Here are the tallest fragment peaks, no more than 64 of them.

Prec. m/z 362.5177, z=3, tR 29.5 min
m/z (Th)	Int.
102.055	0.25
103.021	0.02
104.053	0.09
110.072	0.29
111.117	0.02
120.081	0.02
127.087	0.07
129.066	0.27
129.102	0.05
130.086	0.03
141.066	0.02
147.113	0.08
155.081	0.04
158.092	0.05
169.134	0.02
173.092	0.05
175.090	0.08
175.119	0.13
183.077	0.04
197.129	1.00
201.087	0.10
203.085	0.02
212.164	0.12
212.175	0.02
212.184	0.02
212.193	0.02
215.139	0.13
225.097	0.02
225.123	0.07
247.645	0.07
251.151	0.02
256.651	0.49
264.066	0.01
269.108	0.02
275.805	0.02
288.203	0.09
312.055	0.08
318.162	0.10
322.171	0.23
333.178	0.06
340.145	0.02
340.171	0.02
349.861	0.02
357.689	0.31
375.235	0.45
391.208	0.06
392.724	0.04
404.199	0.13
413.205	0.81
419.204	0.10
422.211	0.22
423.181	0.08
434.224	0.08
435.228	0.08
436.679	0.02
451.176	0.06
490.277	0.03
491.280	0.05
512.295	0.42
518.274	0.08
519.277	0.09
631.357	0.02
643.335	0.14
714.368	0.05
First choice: EIEAMHSLR
Confidence in the match: 0.99
Next best: none
Modifications: none
Calculated mass: 1084.5335 Da
From protein: Lysine-specific demethylase 5A (KDM5A, P29375)
Observed mass: 1084.531 Da
Residues the ladder does not order: E1-I2
Explained peaks: 175.119 = y1+, 288.203 = y2+, 375.235 = y3+, 512.295 = y4+, 256.651 = y4++, 643.335 = y5+, 322.171 = y5++, 714.368 = y6+, 357.689 = y6++, 422.211 = y7++, 158.092 = y1-NH3+, 247.645 = y4-H2O++, 413.205 = y7-H2O++, 225.123 = b2-H2O+, 102.055 = a1+, 215.139 = a2+, 173.092 = int EA-CO, 175.090 = int AM-CO, 183.077 = int EA-H2O, 201.087 = int EA, 203.085 = int AM, 225.097 = int HS, 269.108 = int MH, 340.145 = int AMH, 104.053 = Imm-M, 110.072 = Imm-H

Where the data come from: Species sampled: Homo sapiens. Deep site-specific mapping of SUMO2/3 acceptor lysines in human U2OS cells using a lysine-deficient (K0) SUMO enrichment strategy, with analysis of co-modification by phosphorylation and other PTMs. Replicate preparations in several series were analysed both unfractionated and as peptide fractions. Experimental condition: strain: U2OS; material: cells; method: Q Exactive HF; fraction: F1. The proteins had been digested by trypsin. Fragmentation method: HCD.